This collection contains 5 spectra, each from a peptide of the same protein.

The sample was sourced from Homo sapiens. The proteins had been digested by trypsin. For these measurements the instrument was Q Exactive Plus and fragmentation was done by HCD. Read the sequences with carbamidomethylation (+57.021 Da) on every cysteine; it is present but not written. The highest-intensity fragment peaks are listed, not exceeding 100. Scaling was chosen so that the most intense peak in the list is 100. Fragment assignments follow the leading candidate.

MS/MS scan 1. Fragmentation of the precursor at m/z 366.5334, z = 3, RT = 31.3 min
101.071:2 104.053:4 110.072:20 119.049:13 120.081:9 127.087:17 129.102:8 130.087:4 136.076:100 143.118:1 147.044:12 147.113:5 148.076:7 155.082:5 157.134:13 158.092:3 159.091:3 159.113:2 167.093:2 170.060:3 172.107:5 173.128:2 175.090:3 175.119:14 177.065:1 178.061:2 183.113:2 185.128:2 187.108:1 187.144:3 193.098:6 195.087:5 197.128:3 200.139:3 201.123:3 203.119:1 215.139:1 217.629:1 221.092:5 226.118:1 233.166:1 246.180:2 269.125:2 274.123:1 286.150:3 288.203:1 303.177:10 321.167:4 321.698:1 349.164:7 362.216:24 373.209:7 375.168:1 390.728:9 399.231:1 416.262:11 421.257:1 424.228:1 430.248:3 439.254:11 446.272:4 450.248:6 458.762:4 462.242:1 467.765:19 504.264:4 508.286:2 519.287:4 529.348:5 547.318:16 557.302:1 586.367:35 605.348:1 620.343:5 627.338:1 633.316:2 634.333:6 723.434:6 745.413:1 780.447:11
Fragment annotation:
175.119 y_1
303.177 y_2
416.262 y_3
529.348 y_4
586.367 y_5
723.434 y_6
362.216 y_6++
780.447 y_7
390.728 y_7++
439.254 y_8++
467.765 y_9++
221.092 b_2
375.168 b_4
462.242 b_9++
158.092 y_1-NH3
286.150 y_2-NH3
399.231 y_3-NH3
193.098 a_2
127.087 internal GP-CO
155.082 internal GP
167.093 internal GH-CO
195.087 internal GH
349.164 internal GPGH
421.257 internal HGLL
101.071 imm. Q
110.072 imm. H
136.076 imm. Y
Proposed peptide: YGPGHGLLQR
P(correct): 0.99

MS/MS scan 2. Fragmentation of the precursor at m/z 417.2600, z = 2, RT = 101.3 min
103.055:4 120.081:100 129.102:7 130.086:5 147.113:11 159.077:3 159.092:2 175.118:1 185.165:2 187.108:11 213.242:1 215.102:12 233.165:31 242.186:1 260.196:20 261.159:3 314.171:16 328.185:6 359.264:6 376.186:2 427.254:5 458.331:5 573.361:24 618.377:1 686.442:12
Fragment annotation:
147.113 y_1
260.196 y_2
359.264 y_3
458.331 y_4
573.361 y_5
686.442 y_6
261.159 b_2
376.186 b_3
129.102 y_1-H2O
130.086 y_1-NH3
242.186 y_2-H2O
233.165 a_2
187.108 internal DV-CO
215.102 internal DV
314.171 internal DVV
328.185 internal LDV
427.254 internal LDVV
120.081 imm. F
Proposed peptide: FLDVVLK
P(correct): 0.99

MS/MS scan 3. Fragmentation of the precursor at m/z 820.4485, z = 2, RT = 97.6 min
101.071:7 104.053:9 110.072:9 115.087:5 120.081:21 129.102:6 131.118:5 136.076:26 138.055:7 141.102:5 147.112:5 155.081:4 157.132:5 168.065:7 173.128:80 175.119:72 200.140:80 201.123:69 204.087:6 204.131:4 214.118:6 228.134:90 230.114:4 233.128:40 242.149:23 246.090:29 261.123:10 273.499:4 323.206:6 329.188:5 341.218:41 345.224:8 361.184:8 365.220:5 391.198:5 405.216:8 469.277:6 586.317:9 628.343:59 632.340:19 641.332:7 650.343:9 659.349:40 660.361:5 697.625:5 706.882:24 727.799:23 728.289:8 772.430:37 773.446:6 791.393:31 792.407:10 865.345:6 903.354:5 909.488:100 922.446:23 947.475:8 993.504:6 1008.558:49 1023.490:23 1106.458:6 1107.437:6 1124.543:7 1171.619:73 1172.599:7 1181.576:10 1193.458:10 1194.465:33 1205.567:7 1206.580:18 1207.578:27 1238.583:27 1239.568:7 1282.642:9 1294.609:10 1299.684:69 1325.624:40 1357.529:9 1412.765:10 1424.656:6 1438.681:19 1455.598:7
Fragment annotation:
175.119 y_1
345.224 y_3
659.349 y_6
772.430 y_7
909.488 y_8
1008.558 y_9
1171.619 y_10
586.317 y_10++
1299.684 y_11
650.343 y_11++
1412.765 y_12
706.882 y_12++
228.134 b_2
341.218 b_3
469.277 b_4
632.340 b_5
641.332 y_6-H2O
1282.642 y_11-NH3
323.206 b_3-H2O
200.140 a_2
242.149 internal IQ
391.198 internal QYV
405.216 internal IQY
101.071 imm. Q
110.072 imm. H
136.076 imm. Y
Proposed peptide: NLIQYVHLGQEGIR
P(correct): 0.99

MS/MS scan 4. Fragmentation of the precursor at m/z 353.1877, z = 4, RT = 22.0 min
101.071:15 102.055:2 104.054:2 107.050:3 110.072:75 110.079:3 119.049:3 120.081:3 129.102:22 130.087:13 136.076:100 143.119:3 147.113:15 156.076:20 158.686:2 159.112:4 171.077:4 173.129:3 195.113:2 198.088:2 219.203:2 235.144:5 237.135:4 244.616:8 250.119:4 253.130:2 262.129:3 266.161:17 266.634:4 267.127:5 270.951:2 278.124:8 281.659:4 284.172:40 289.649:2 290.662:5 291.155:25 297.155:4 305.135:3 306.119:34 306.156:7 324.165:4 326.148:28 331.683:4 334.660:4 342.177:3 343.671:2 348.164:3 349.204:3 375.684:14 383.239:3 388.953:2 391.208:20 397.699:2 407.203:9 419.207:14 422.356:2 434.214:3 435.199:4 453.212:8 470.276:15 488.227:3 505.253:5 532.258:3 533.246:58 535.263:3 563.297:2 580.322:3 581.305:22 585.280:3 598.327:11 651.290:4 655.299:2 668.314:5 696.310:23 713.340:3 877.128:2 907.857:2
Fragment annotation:
147.113 y_1
284.172 y_2
383.239 y_3
470.276 y_4
598.327 y_5
349.204 y_6++
713.340 b_6
129.102 y_1-H2O
130.087 y_1-NH3
266.161 y_2-H2O
580.322 y_5-H2O
581.305 y_5-NH3
290.662 y_5-H2O++
291.155 y_5-NH3++
305.135 b_3-H2O
306.119 b_3-NH3
419.207 b_4-NH3
532.258 b_5-H2O
533.246 b_5-NH3
266.634 b_5-H2O++
267.127 b_5-NH3++
696.310 b_6-NH3
348.164 b_6-H2O++
397.699 b_7-H2O++
505.253 b_9-H2O++
101.071 a_1
237.135 internal VH
306.156 internal SVH-H2O
324.165 internal SVH
110.072 imm. H
136.076 imm. Y
Proposed peptide: QGHINYVQSVHK
P(correct): 0.99

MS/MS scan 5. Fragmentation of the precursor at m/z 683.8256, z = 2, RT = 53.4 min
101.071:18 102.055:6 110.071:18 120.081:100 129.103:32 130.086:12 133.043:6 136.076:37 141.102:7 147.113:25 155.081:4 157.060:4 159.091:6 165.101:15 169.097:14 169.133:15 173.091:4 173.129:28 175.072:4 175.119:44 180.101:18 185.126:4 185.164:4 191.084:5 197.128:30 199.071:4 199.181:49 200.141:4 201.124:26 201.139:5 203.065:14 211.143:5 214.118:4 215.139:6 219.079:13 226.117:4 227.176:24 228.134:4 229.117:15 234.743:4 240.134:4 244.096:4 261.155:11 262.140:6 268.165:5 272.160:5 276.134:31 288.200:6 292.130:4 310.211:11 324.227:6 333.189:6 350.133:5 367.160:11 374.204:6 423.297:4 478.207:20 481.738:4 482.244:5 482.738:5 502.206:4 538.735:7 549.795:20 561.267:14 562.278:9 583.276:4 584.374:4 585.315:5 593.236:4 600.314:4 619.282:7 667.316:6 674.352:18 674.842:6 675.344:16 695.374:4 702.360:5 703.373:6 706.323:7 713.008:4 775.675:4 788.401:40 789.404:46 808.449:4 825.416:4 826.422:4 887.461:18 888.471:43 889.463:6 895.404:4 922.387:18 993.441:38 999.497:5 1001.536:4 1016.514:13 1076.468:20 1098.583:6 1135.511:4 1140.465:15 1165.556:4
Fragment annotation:
147.113 y_1
262.140 y_2
478.207 y_4
593.236 y_5
706.323 y_6
922.387 y_8
993.441 y_9
1140.465 y_10
227.176 b_2
374.204 b_3
129.103 y_1-H2O
130.086 y_1-NH3
1076.468 y_10-CH4SO
310.211 b_3-CH4SO
199.181 a_2
102.055 imm. E
Proposed peptide: ILM(ox)ATDLDSEDK
P(correct): 0.99
Probably co-isolated: SDFQVNLNNASR (2+, m/z 682.83): y_1 175.119, b_2 203.065, y_3 333.189, b_3 350.133, y_5 561.267, y_6 674.352, y_7 788.401, y_8 887.461

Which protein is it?
FRAS1-related extracellular matrix protein 2 (FREM2, Q5SZK8).